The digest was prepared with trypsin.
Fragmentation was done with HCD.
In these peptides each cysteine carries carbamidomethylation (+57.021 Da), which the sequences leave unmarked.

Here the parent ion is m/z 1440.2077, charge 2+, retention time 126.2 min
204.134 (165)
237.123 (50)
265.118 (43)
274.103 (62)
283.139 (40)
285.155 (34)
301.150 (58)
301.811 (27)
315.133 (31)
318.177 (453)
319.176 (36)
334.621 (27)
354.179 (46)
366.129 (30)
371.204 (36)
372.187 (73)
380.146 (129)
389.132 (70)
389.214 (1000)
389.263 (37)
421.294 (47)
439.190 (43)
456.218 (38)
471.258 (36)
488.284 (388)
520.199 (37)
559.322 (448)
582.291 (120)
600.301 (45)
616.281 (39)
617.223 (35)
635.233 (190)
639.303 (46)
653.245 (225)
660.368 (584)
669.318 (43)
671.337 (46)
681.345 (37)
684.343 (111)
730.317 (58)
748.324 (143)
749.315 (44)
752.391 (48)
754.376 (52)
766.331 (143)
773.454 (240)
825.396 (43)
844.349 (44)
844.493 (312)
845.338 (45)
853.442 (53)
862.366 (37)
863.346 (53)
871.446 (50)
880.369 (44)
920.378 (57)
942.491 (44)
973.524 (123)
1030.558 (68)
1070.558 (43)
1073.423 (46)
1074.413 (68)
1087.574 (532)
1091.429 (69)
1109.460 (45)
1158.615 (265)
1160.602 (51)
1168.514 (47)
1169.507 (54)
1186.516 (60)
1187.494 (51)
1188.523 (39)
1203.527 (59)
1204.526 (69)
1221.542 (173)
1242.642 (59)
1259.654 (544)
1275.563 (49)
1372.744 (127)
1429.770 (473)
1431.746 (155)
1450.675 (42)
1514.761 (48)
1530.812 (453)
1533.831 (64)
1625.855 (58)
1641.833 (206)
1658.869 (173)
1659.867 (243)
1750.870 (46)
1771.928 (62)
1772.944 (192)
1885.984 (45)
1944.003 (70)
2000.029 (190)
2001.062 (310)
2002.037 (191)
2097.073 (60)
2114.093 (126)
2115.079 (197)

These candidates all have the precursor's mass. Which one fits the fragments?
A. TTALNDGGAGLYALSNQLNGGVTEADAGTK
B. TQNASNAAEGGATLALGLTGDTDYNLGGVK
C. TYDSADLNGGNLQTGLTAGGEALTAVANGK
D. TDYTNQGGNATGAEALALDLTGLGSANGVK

C, that is, TYDSADLNGGNLQTGLTAGGEALTAVANGK.

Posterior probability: 0.99
What each peak is:
m/z 204.134: y2
m/z 237.123: a2
m/z 265.118: b2
m/z 274.103: int(DSA)
m/z 285.155: int(LNG)
m/z 301.150: y3-NH3
m/z 315.133: int(AGGE)
m/z 318.177: y3
m/z 366.129: int(YDS)
m/z 371.204: y4-H2O
m/z 372.187: y4-NH3
m/z 380.146: b3
m/z 389.132: int(DSAD)
m/z 389.214: y4
m/z 471.258: y5-NH3
m/z 488.284: y5
m/z 520.199: b5-H2O
m/z 559.322: y6
m/z 635.233: b6-H2O
m/z 653.245: b6
m/z 660.368: y7
m/z 748.324: b7-H2O
m/z 766.331: b7
m/z 773.454: y8
m/z 844.493: y9
m/z 862.366: b8-H2O
m/z 863.346: b8-NH3
m/z 880.369: b8
m/z 920.378: b9-NH3
m/z 973.524: y10
m/z 1030.558: y11
m/z 1070.558: y12-NH3
m/z 1087.574: y12
m/z 1091.429: b11-NH3
m/z 1158.615: y13
m/z 1203.527: b12-H2O
m/z 1204.526: b12-NH3
m/z 1221.542: b12
m/z 1242.642: y14-NH3
m/z 1259.654: y14
m/z 1372.744: y15
m/z 1429.770: y16
m/z 1530.812: y17
m/z 1641.833: y18-NH3
m/z 1658.869: y18
m/z 1659.867: y18+i
m/z 1771.928: y19
m/z 1885.984: y20
m/z 2000.029: y22
m/z 2097.073: y23-NH3
m/z 2114.093: y23
m/z 2115.079: y23+i